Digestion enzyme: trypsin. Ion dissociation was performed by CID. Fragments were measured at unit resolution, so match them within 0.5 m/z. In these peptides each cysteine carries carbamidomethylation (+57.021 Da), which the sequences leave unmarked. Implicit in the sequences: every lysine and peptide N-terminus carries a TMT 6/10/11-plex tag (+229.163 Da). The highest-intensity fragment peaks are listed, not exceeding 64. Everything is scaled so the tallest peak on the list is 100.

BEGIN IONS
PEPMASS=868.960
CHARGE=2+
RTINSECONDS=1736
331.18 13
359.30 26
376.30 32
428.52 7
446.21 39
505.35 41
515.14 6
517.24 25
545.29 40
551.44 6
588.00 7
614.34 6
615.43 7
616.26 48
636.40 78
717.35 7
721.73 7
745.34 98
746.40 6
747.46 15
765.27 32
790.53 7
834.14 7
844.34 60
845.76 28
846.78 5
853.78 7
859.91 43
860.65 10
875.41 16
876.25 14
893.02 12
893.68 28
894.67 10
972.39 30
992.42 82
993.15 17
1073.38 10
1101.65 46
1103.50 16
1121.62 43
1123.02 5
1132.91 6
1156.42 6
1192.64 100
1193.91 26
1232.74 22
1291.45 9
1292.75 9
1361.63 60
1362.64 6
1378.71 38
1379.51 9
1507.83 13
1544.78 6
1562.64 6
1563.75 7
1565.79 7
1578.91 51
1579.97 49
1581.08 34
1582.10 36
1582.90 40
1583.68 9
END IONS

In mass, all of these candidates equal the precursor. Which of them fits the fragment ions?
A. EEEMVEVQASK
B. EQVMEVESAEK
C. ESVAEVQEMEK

It is C, ESVAEVQEMEK.

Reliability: 0.99
Peak labels: y1 = 376.30, y2 = 505.35, y3 = 636.40, y4 = 765.27, y5 = 893.68, y6 = 992.42, y7 = 1121.62, y8 = 1192.64, y9 = 1291.45, y10 = 1378.71, b1 = 359.30, b2 = 446.21, b3 = 545.29, b4 = 616.26, b5 = 745.34, b6 = 844.34, b7 = 972.39, b8 = 1101.65, b9 = 1232.74, b10 = 1361.63, y4-18 = 747.46, y5-18 = 875.41, y7-18 = 1103.50, y8-18^2 = 588.00, a1 = 331.18, a3 = 517.24, a5 = 717.35, precursor-18^2 = 859.91, b5+i = 746.40, y5+i = 894.67, b10+i = 1362.64